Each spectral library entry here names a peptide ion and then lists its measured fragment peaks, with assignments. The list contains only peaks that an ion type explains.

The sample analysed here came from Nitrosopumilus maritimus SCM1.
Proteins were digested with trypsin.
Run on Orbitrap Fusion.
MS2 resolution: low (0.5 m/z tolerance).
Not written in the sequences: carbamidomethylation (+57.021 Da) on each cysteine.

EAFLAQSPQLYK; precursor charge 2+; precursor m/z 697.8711
[
934.55 100 [y8]
863.49 45 [y7]
935.56 39 [y8 isotope]
120.05 38 [F immonium]
735.45 35 [y6]
201.12 35 [b2]
348.17 35 [b3]
1047.63 33 [y9]
648.43 32 [y5]
846.47 25 [y7-NH3]
1048.68 19 [y9 isotope]
864.50 17 [y7 isotope]
330.22 14 [b3-H2O]
736.46 13 [y6 isotope]
443.22 13 [b4-H2O]
173.12 13 [a2]
423.31 12 [y3]
310.24 12 [y2]
1194.72 10 [y10]
147.03 10 [y1]
717.45 9 [y6-H2O]
649.51 8 [y5 isotope]
183.08 8 [b2-H2O]
845.53 7 [y7-H2O]
847.52 7 [y7-NH3 isotope]
433.26 7 [a4]
129.08 7 [y1-H2O]
461.19 6 [b4]
917.48 6 [y8-NH3]
514.23 5 [b5-H2O]
]
Confidence in the match: 0.99

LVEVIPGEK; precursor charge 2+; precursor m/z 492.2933
[
430.32 100 [y4]
185.25 76 [a2]
771.49 52 [y7]
772.49 25 [y7 isotope]
213.23 24 [b2]
431.28 19 [y4 isotope]
543.39 13 [y5]
642.43 12 [y6]
870.56 7 [y8]
753.49 7 [y7-H2O]
342.27 7 [b3]
412.32 5 [y4-H2O]
643.48 5 [y6 isotope]
333.28 5 [y3]
871.56 4 [y8 isotope]
129.16 4 [y1-H2O]
544.37 4 [y5 isotope]
441.28 3 [b4]
276.23 2 [y2]
147.15 2 [y1]
]
Confidence in the match: 0.99

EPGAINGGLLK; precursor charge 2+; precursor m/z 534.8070
[
601.47 100 [y6]
714.51 76 [y7]
337.18 63 [b4-H2O]
209.15 52 [b2-H2O]
129.10 43 [y1-H2O]
244.15 32 [y5++]
147.11 30 [y1]
602.43 30 [y6 isotope]
715.54 29 [y7 isotope]
842.54 28 [y9]
260.19 19 [y2]
487.38 18 [y5]
584.38 17 [y6-NH3]
470.32 16 [y5-NH3 or y10++]
843.57 15 [y9 isotope]
697.47 11 [y7-NH3]
199.11 11 [a2]
]
Confidence in the match: 0.99

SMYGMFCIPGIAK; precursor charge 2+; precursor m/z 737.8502
[
485.33 100 [y5]
1093.60 40 [y10]
905.53 38 [y8]
136.09 36 [Y immonium]
758.44 30 [y7]
191.08 24 [a2]
219.11 22 [b2]
1094.61 22 [y10 isotope]
906.47 16 [y8 isotope]
201.19 15 [y2-NH3 or b2-H2O]
1256.70 14 [y11]
218.22 13 [y2]
1036.56 13 [y9]
598.45 13 [y6]
439.18 11 [b4]
759.48 11 [y7 isotope]
147.11 7 [y1]
467.32 7 [y5-H2O]
421.20 7 [b4-H2O]
129.10 7 [y1-H2O]
364.23 6 [b3-H2O]
]
Confidence in the match: 0.99